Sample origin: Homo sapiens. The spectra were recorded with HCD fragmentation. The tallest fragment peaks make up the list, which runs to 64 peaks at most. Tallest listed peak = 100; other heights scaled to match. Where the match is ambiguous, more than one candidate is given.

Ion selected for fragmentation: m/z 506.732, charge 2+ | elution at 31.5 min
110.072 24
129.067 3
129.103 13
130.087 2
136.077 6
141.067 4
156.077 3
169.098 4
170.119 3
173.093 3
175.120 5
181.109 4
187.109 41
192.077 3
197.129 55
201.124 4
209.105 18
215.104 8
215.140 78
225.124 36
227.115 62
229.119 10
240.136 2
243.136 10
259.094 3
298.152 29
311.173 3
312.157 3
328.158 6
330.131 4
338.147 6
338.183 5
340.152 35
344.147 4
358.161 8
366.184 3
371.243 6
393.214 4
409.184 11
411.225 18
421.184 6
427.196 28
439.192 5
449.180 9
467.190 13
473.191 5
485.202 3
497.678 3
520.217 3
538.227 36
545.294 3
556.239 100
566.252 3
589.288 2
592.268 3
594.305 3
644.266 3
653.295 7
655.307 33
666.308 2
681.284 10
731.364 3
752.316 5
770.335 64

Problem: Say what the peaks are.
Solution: 110.072 (imm. H) | 187.109 (internal DV-CO) | 201.124 (internal LD-CO) | 209.105 (y2-H2O) | 215.104 (internal DV) | 215.140 (a2) | 225.124 (b2-H2O) | 227.115 (y2) | 229.119 (internal LD) | 243.136 (b2) | 259.094 (internal EE) | 298.152 (y3) | 328.158 (y6++) | 330.131 (internal EEA) | 338.147 (internal EAH) | 340.152 (b3-H2O) | 344.147 (internal DVE) | 358.161 (b3) | 409.184 (y4-H2O) | 427.196 (y4) | 467.190 (internal EEAH) | 473.191 (internal DVEE) | 538.227 (y5-H2O) | 556.239 (y5) | 655.307 (y6) | 770.335 (y7)

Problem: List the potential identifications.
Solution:
  ELDVEEAHA (99%)

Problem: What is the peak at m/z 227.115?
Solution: The signal at m/z 227.115 is annotated y2: the last 2 residues (HA), charge 1+.